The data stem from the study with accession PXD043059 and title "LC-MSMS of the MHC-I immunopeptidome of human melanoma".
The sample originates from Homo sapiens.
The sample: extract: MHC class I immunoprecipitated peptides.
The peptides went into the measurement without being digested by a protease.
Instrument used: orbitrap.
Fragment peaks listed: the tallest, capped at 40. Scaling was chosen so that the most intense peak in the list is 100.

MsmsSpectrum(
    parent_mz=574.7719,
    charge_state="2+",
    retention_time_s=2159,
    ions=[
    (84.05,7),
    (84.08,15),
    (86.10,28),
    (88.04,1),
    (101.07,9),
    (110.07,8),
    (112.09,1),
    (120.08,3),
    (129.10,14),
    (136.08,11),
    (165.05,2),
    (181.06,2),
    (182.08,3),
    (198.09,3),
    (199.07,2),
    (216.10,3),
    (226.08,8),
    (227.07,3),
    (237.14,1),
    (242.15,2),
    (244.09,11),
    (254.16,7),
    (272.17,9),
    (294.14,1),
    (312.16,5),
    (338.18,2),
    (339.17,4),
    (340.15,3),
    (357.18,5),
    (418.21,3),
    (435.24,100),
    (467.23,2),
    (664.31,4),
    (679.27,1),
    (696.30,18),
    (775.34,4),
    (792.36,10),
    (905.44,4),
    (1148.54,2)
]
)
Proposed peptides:
1. QDIQNDPRY (confident, 99%)
PTMs: none | Error: +3.0 ppm | Explained intensity: 79% | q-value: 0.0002 | Residues whose order the peaks leave open: Q1-D2, N5-D6
Peak assignments: immonium Q-NH3 = 84.05, immonium L/I = 86.10, immonium D = 88.04, a1 = 101.07, immonium R-NH3 = 112.09, immonium Y = 136.08, y1 = 182.08, a2 = 216.10, b2-H2O = 226.08, b2-NH3 = 227.07, internal IQ = 242.15, b2 = 244.09, internal PR = 254.16, y2 = 338.18, b3-H2O = 339.17, b3-NH3 = 340.15, b3 = 357.18, y3-NH3 = 418.21, y3 = 435.24, b4-H2O = 467.23, y5 = 664.31, b6-H2O = 696.30, y6-NH3 = 775.34, y6 = 792.36, y7 = 905.44, precursor = 1148.54